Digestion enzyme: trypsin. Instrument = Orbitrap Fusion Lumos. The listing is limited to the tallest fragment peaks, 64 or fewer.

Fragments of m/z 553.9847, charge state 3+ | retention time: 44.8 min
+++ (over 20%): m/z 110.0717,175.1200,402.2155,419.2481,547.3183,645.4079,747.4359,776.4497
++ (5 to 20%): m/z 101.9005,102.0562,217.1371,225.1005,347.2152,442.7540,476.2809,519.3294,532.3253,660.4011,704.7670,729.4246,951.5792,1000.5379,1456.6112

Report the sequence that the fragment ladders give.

The precursor at m/z 553.9847, charge 3+, has a neutral mass of 1658.932 Da.

With water plus a proton (19.018) as the starting point, the y ladder from the C-terminus reads:
y1 175.1200: +156.1022 = R
y3 419.2481: +244.1281 = a gap that may be F + P, or L/I + M (this step gives no order)
y4 532.3253: +113.0772 = L/I
y5 645.4079: +113.0826 = L/I
y6 776.4497: +131.0418 = M
y8 1000.5379: +224.0882 = a gap that may be H + S (this step gives no order)
From the final y ion to the full peptide (MH+): 659.40 = a gap, left open

Here is the b series, read from the N-terminus and starting from a proton (1.007):
b 476.2809: +475.2736 = a gap that may be G + N, after taking off the terminal +304.21 (this step gives no order)
b 547.3183: +71.0374 = A
b 660.4011: +113.0828 = L/I
b 747.4359: +87.0348 = S

Joining the ladders at b 747.4359 and y 776.4497: 137.06 = H

Together the steps give [gap 475.2736]ALSHMLL[gap 244.1281]R, with each open stretch written as its mass. Leu and Ile weigh the same, so both are written L.

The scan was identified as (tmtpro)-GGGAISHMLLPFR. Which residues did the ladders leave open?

The gap of 475.2736 is (tmtpro)-GGG, calculated 475.272.
The gap of 244.1281 is PF, calculated 244.121.
Total: 1658.925 Da calculated, 1658.932 Da from the precursor.

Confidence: firm
Identified fragments: 110.0717 -> immonium H | 175.1200 -> y1 | 225.1005 -> internal-SH | 402.2155 -> y3-NH3 | 419.2481 -> y3 | 442.7540 -> b7(2+) | 476.2809 -> b3 | 532.3253 -> y4 | 547.3183 -> b4 | 645.4079 -> y5 | 660.4011 -> b5 | 729.4246 -> b6-H2O | 747.4359 -> b6 | 776.4497 -> y6 | 1000.5379 -> y8